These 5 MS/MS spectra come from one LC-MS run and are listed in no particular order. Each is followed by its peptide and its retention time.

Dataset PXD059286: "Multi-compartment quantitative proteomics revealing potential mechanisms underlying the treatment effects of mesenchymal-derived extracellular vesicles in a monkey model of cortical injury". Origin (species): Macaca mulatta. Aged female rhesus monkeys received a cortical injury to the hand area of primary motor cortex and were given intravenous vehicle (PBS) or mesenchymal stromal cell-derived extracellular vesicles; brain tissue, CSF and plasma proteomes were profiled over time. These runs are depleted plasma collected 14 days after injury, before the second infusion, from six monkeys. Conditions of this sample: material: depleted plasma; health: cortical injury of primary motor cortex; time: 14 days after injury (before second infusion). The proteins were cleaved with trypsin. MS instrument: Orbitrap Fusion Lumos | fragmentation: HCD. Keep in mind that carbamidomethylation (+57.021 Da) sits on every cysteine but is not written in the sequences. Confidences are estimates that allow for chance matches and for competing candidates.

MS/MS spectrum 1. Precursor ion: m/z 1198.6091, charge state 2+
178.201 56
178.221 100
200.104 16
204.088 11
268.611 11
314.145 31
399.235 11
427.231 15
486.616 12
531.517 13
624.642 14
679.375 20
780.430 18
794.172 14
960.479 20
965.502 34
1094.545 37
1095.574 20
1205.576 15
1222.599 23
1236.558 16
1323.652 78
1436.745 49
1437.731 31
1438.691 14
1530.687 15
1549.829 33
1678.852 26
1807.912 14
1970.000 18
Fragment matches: y(6) (679.375), y(7) (780.430), y(9) (965.502), y(10) (1094.545), y(11) (1222.599), y(12) (1323.652), y(13) (1436.745), y(14) (1549.829), y(15) (1678.852), y(17) (1970.000), b(2) (200.104), b(3) (314.145), b(4) (427.231), b(8) (960.479), y(11)-NH3 (1205.576), a(4) (399.235)
Rank 1: AQNLYQELLTQEGQTSFQGLK, 99%
RT: 128.0 min

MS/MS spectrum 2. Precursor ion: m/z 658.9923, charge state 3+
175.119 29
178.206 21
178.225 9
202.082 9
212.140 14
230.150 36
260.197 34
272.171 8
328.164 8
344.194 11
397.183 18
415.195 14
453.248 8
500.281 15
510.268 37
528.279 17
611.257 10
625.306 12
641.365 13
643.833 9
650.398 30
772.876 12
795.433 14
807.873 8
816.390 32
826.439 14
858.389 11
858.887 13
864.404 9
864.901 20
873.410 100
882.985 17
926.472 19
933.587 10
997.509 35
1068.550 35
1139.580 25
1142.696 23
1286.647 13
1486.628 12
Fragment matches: y(2) (260.197), y(6) (795.433), y(7) (926.472), y(8) (997.509), y(9) (1068.550), y(10) (1139.580), y(11) (1286.647), y(11)++ (643.833), y(13)++ (772.876), y(14)++ (816.390), y(15)++ (873.410), y(16)+++ (625.306), b(2) (230.150), b(3) (344.194), b(15)++ (858.389), y(14)-NH3++ (807.873), y(15)-H2O++ (864.404), y(15)-NH3++ (864.901), b(2)-H2O (212.140), int. NS (202.082), b(15)++ M+1 (858.887)
Rank 1: TKNSEEFAAAMSRYELK, 99%
RT: 63.7 min

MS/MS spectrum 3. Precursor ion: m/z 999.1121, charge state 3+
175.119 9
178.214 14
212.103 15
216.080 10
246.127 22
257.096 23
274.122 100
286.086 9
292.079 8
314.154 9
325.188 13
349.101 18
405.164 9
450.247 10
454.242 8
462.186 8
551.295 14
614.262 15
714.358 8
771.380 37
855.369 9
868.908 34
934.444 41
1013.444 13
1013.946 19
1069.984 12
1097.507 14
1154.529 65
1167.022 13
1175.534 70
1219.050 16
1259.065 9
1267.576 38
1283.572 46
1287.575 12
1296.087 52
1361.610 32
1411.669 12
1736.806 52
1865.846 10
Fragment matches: y(1) (175.119), y(4) (450.247), y(5) (551.295), y(6) (714.358), y(7) (771.380), y(8) (934.444), y(9) (1097.507), y(10) (1154.529), y(11) (1283.572), y(12) (1411.669), y(15) (1736.806), y(15)++ (868.908), y(16) (1865.846), y(17)++ (1013.444), y(18)++ (1069.984), y(20)++ (1175.534), y(21)++ (1219.050), y(22)++ (1267.576), y(23)++ (1296.087), y(24)++ (1361.610), b(2) (274.122), b(3) (405.164), b(4) (462.186), y(20)-NH3++ (1167.022), y(22)-NH3++ (1259.065), y(23)-NH3++ (1287.575), a(2) (246.127), int. PN (212.103), int. CM (292.079), int. PNL (325.188), int. CMG (349.101), int. PNNK (454.242), int. PNLCE (614.262), y(17)++ M+1 (1013.946)
Rank 1: LCMGPSPNLCEPNNKEGYYGYTGAFR, 99%
RT: 88.4 min

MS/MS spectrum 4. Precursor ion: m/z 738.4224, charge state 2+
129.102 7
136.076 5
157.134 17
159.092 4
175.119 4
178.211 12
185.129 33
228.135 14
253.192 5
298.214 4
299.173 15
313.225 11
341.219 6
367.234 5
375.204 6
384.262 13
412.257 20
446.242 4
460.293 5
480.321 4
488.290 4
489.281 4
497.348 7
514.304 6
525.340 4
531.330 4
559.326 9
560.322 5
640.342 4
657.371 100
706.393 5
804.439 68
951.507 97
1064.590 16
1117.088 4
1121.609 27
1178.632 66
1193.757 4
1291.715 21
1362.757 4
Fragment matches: y(1) (175.119), y(4) (489.281), y(5) (560.322), y(6) (657.371), y(7) (804.439), y(8) (951.507), y(9) (1064.590), y(10) (1121.609), y(11) (1178.632), y(12) (1291.715), y(13) (1362.757), b(2) (185.129), b(3) (298.214), b(5) (412.257), b(6) (525.340), y(6)-NH3 (640.342), a(2) (157.134), a(5) (384.262), a(6) (497.348), int. NL (228.135), int. ALGG (299.173), int. LGGL (341.219), int. GGLF (375.204)
Rank 1: IALGGLFFPASNLR, 99%
RT: 140.5 min

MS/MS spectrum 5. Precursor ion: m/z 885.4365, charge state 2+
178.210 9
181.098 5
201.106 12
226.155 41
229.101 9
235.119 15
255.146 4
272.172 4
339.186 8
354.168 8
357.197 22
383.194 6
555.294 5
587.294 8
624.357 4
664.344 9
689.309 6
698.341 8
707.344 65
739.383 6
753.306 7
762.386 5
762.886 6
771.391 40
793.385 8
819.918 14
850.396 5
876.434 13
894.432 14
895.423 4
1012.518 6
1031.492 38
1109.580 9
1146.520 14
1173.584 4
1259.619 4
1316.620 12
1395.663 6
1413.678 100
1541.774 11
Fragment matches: y(2) (272.172), y(6) (664.344), y(7) (793.385), y(8) (894.432), y(9) (1031.492), y(10) (1146.520), y(12) (1316.620), y(13) (1413.678), y(13)++ (707.344), y(14) (1541.774), y(14)++ (771.391), y(15)++ (819.918), b(2) (229.101), b(3) (357.197), b(6) (624.357), b(7) (739.383), b(8) (876.434), y(2)-NH3 (255.146), y(13)-H2O (1395.663), y(13)-H2O++ (698.341), y(14)-H2O++ (762.386), b(3)-H2O (339.186), a(2) (201.106), int. PK (226.155), int. PGLD (383.194), y(14)-H2O++ M+1 (762.886)
Rank 1: MPKPGLDHTEASFSPR, 99%
RT: 43.1 min